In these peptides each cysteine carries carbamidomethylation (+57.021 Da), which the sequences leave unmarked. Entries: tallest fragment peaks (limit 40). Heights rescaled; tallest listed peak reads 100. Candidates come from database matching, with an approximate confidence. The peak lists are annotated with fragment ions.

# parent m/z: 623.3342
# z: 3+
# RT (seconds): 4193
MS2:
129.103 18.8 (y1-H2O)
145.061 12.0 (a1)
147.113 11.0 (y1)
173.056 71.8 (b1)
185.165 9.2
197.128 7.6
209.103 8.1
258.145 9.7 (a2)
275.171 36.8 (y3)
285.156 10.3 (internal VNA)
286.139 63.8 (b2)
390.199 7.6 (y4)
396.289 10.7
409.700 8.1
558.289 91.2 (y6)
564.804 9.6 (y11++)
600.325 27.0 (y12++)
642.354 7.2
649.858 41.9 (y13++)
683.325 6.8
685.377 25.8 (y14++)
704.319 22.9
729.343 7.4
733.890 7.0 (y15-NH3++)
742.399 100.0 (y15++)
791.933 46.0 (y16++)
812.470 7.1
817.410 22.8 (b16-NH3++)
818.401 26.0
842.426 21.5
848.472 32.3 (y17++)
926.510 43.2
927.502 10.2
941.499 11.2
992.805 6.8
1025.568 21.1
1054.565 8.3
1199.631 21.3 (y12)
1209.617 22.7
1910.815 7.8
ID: (+43.01)-ELVNAVATVRVDPADGAK, very high
Molecular formula: C79H134N24O28
Matched intensity: 71%
Taxon: Homo sapiens

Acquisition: The sample was sourced from Homo sapiens. The digestion used trypsin. Peptides were fragmented with HCD.